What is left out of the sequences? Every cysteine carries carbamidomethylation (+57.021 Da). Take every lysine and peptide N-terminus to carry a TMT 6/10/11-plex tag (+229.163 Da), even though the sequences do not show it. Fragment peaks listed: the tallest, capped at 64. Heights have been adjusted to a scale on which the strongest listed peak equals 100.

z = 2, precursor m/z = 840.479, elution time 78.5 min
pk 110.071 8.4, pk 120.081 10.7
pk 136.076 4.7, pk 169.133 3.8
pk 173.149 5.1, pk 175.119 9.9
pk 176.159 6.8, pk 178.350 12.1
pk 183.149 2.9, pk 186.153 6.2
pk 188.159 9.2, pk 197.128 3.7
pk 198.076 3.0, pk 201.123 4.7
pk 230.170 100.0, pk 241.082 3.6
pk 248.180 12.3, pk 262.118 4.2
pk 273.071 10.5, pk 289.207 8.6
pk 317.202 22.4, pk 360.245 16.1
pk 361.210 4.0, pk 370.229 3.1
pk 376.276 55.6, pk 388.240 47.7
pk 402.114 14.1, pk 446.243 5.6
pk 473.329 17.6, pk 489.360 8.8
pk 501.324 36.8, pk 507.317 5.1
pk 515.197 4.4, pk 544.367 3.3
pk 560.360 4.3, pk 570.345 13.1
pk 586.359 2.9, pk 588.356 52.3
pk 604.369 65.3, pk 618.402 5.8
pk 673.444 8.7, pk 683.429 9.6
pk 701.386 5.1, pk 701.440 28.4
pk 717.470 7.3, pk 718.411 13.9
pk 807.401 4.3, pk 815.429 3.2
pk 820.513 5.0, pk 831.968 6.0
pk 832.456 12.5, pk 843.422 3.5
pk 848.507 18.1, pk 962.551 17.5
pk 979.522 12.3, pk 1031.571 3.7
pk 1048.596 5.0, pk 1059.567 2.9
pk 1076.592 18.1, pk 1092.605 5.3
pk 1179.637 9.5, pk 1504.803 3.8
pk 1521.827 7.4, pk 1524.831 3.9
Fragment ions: y1 +K (376.276), y2 +M (507.317), y3 +P (604.369), y4 +N (718.411), y5 +N (832.456), y6 +F (979.522), y7 +L (1092.605), y8 +S (1179.637), b1 +S (317.202), b2 +A (388.240), b3 +I (501.324), b4 +S (588.356), b5 +L (701.440), b6 +F (848.507), b7 +N (962.551), b8 +N (1076.592), y3-H2O (586.359), y4-NH3 (701.386), y5-NH3 (815.429), b2-H2O (370.229), b4-H2O (570.345), b5-H2O (683.429), b8-NH3 (1059.567), a1 (289.207), a2 (360.245), a3 (473.329), a4 (560.360), a5 (673.444), a6 (820.513), a8 (1048.596), precursor-NH3++ (831.968), internal IS (201.123), internal FN (262.118), Imm-F (120.081), cleaved tag (230.170)
Hits: {"SAISLFNNPMK": "near certain"}
Elemental formula: C70[13C]8H128N16[15N]2O20S
Share of listed intensity explained: 78%
Bond coverage: 10 of 10
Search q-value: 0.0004
Measured neutral mass: 1678.943 Da

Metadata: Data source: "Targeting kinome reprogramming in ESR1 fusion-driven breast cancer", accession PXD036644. The study's record names Homo sapiens and Mus musculus. The sample: material: patient-derived xenograft tumor; clinical group: ER-positive breast cancer; fraction: 05. Digested with trypsin. Instrument used: LTQ Orbitrap. Fragmentation used: HCD.